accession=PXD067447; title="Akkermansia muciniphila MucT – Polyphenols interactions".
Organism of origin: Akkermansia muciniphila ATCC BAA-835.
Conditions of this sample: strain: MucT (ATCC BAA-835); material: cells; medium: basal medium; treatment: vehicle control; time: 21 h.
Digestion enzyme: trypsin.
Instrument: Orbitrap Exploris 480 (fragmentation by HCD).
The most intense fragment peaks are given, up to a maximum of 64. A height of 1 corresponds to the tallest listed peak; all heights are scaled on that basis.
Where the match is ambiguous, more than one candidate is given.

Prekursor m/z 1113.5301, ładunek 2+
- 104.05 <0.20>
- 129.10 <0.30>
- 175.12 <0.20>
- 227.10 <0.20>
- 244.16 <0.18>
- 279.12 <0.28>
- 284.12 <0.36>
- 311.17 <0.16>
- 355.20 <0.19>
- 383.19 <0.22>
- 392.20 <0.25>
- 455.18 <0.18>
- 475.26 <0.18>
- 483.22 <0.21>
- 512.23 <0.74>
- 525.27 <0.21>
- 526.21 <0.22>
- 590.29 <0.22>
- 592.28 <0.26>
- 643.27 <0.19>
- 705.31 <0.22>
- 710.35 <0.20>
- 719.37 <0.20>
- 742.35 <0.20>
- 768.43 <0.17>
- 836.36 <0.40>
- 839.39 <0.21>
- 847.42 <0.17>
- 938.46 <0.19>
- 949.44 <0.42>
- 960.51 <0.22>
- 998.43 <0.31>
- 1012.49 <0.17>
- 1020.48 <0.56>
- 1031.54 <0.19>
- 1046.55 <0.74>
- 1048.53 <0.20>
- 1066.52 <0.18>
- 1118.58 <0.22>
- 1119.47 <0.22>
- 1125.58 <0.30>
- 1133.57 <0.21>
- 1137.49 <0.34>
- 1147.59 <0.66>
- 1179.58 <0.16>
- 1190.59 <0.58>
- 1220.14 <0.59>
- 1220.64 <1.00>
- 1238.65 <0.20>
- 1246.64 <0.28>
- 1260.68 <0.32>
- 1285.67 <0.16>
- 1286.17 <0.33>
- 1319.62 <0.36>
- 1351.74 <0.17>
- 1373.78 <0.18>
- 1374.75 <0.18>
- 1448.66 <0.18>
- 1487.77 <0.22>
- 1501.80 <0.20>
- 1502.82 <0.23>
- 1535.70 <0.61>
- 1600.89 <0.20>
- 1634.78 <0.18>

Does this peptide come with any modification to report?
Nope.

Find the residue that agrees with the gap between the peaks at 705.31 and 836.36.
For a gap of 131.05, the match is methionine (M), with residue mass 131.04.

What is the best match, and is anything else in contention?
1) MFLAEVSEEGLALMDDQTAR - 99%

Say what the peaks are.
175.12: y1, 475.26: y4, 590.29: y5, 705.31: y6, 836.36: y7, 949.44: y8, 1020.48: y9, 1133.57: y10, 1190.59: y11, 1319.62: y12, 1448.66: y13, 1535.70: y14, 1634.78: y15, 279.12: b2, 392.20: b3, 592.28: b5, 104.05: imm. M

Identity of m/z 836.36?
At m/z 836.36: y7, corresponding to the last 7 residues (MDDQTAR), charge 1+.

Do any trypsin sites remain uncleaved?
Zero missed sites.

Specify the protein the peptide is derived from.
Uncharacterized protein (Amuc_1129, B2UR70), residues 204 to 223.

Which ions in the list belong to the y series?
y1, y4, y5, y6, y7, y8, y9, y10, y11, y12, y13, y14 and y15.